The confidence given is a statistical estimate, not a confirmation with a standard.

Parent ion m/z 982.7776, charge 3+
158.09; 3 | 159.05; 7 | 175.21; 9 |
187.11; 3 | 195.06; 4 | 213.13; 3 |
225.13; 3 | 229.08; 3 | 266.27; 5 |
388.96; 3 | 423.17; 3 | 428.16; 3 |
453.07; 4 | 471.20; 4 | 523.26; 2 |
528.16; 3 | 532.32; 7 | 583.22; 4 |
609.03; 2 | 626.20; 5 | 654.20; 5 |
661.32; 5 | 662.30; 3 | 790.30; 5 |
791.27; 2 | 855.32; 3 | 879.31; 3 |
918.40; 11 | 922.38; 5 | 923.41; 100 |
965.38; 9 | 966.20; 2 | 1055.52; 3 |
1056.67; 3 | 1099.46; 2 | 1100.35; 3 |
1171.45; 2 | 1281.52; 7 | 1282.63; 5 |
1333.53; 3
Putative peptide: GSGEWHGSWDAYFNAPEHKEEGATKR
Posterior probability: 0.90
Modifications: none
Molecular formula: C130H180N38O42
Calculated mass: 2945.3117 Da
Bond coverage: 10 of 25
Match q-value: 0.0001
Precursor neutral mass: 2945.311 Da
Fragment assignments: y1-NH3 at 158.09 | imm. W at 159.05 | y1 at 175.21 | y5 at 532.32 | a6 at 626.20 | b6 at 654.20 | y6 at 661.32 | y7 at 790.30 | y7 iso1 at 791.27 | y8 at 918.40 | y9 at 1055.52 | b10 at 1099.46 | y11 at 1281.52 | y11 iso1 at 1282.63 | b12 at 1333.53

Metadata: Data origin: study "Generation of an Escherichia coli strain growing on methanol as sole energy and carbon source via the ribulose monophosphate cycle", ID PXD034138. Derived from Escherichia coli. Conditions of this sample: material: cells. Proteins were proteolysed with trypsin. Acquisition instrument: Orbitrap Fusion Lumos. Fragment masses are of low resolution, good to about 0.5 m/z.